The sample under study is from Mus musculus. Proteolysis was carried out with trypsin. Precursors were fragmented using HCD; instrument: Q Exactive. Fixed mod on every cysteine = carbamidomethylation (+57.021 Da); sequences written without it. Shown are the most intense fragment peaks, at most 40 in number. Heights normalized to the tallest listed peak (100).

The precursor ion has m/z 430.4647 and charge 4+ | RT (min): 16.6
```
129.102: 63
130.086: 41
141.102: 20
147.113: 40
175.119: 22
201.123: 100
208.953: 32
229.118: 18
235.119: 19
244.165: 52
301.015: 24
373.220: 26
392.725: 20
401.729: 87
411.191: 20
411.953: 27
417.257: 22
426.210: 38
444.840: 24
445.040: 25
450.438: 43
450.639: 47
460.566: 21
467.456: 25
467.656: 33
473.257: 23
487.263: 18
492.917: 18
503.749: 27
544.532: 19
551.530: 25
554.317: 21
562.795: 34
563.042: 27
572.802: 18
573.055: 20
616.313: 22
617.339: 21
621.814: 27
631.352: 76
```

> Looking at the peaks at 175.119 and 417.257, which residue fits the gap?
The difference is 242.138, which corresponds to lysine (K) with a diglycine remnant of ubiquitin, residue mass 242.138.

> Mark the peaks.
175.119 (y1) | 417.257 (y2) | 426.210 (p-17^4) | 460.566 (y9^3) | 492.917 (y10^3) | 503.749 (y6^2) | 554.317 (y3) | 621.814 (y8^2)

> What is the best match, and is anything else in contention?
QNPHHVHEWHK(+114.04)R (very high)